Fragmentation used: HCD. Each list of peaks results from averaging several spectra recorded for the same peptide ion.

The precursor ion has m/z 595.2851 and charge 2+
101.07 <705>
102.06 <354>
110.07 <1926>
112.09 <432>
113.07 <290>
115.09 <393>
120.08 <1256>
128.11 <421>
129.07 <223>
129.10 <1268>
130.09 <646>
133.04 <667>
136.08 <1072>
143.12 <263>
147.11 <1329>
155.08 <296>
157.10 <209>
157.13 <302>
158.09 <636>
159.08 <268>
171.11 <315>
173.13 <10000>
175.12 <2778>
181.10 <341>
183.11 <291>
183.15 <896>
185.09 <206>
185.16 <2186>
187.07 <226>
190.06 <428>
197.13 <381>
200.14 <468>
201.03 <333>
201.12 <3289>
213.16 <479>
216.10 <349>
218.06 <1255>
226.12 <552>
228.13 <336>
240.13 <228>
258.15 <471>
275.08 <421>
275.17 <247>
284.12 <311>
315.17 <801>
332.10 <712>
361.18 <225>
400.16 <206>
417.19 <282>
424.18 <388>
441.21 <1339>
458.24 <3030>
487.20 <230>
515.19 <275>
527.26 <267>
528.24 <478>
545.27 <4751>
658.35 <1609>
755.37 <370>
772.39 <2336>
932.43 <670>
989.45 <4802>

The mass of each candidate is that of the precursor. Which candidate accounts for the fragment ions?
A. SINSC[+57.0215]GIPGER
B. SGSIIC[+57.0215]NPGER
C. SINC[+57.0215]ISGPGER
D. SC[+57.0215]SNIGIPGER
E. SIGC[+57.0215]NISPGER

SIGC[+57.0215]NISPGER, labeled E. Series b and y, matched ions: 6 for A, 3 for B, 6 for C, 3 for D and 10 for E.

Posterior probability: 0.99
Labelled peaks:
- imm(E), 102.06
- imm(R-NH3), 112.09
- imm(C(cam)), 133.04
- internal-IG-CO, 143.12
- internal-PG, 155.08
- internal-SP-CO, 157.10
- y1-NH3, 158.09
- internal-GE-CO, 159.08
- internal-IG, 171.11
- a2, 173.13
- y1, 175.12
- b2-H2O, 183.11
- internal-SP, 185.09
- internal-GE, 187.07
- internal-GC[+57.0215]-CO, 190.06
- internal-NI-CO, 200.14
- b2, 201.12
- internal-GC[+57.0215], 218.06
- internal-NI, 228.13
- b3-H2O, 240.13
- b3, 258.15
- internal-C[+57.0215]N, 275.08
- internal-PGE, 284.12
- internal-NIS, 315.17
- internal-GC[+57.0215]N, 332.10
- y3, 361.18
- b4-H2O, 400.16
- y4-NH3, 441.21
- y4, 458.24
- b5-NH3, 515.19
- y5-H2O, 527.26
- y5-NH3, 528.24
- y5, 545.27
- y6, 658.35
- y7-NH3, 755.37
- y7, 772.39
- y8, 932.43
- y9, 989.45